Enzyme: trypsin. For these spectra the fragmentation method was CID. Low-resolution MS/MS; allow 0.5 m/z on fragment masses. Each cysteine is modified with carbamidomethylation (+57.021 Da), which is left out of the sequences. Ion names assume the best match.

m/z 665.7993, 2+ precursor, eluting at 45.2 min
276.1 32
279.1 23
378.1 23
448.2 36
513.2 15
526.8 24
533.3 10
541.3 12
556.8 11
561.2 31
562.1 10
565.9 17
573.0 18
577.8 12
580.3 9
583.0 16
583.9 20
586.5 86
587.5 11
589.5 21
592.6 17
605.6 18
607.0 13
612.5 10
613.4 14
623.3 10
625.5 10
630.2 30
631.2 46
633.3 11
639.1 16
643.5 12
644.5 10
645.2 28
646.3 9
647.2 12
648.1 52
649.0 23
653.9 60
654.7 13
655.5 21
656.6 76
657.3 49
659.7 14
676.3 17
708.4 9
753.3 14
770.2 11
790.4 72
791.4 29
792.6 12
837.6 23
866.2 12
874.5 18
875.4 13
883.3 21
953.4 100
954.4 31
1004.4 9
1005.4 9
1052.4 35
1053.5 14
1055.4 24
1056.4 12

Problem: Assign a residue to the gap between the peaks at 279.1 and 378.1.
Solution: It works out to 99.0, which fits valine (V) (residue mass 99.1).

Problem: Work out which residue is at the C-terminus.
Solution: That is arginine (R).

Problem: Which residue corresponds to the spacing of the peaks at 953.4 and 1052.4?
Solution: The observed gap, 99.0, agrees with the residue mass of valine (V), 99.1.

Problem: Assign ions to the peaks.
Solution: {"276.1": "y2", "448.2": "y4", "561.2": "y5", "676.3": "y6", "790.4": "y7", "953.4": "y8", "1052.4": "y9", "526.8": "y9++", "279.1": "b2", "378.1": "b3", "541.3": "b4", "770.2": "b6", "883.3": "b7", "1055.4": "b9", "753.3": "b6-NH3", "513.2": "a4", "656.6": "precursor-H2O++", "562.1": "y5 isotope", "791.4": "y7 isotope", "954.4": "y8 isotope", "1053.5": "y9 isotope", "1056.4": "b9 isotope"}

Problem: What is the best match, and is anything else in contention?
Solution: YDVYNDLGDTR (99%)

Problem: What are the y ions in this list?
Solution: y2, y4, y5, y6, y7, y8 and y9.

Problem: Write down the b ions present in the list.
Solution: b2, b3, b4, b6, b7 and b9.